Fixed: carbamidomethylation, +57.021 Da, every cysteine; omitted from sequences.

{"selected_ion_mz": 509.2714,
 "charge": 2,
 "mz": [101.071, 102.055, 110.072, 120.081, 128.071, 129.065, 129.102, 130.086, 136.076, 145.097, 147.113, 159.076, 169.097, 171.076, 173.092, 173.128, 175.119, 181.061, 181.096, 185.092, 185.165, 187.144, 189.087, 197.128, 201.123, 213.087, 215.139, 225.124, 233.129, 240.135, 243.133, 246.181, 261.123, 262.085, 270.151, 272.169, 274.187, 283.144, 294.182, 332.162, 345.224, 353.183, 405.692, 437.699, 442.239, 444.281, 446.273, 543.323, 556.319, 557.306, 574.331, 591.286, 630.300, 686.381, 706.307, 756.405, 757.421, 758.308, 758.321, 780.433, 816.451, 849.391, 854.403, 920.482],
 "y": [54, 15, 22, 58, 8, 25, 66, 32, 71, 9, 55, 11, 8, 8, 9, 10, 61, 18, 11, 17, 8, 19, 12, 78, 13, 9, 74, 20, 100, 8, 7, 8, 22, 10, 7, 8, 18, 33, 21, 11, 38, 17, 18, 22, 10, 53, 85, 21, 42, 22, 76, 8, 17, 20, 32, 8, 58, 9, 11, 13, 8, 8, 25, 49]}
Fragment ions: 101.071 imm. Q | 129.102 y1-H2O | 130.086 y1-NH3 | 136.076 imm. Y | 147.113 y1 | 233.129 a2 | 246.181 y2 | 261.123 b2 | 332.162 b3 | 444.281 y4 | 686.381 y6 | 757.421 y7 | 854.403 b8-NH3 | 920.482 y8
Rank 1: PYANQPTVK
Confidence in the match: 0.99
Theoretical neutral mass: 1016.5291 Da
Mass error: -0.8 ppm
Explained intensity: 36%
From protein: DNA-directed RNA polymerase II subunit RPB3 (polr2c, Q7ZV11)
Protein positions: 2-10
Species: Danio rerio
Measured neutral mass: 1016.528 Da
Order not shown by the fragments: N4-Q5, P6-T7

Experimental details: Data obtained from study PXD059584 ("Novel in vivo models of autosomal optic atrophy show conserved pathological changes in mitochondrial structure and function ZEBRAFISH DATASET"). The specimen is from Danio rerio. Digest: trypsin. Spectra were acquired on Q Exactive. Fragment peaks have been charge-reduced to 1+ wherever their charge could be determined.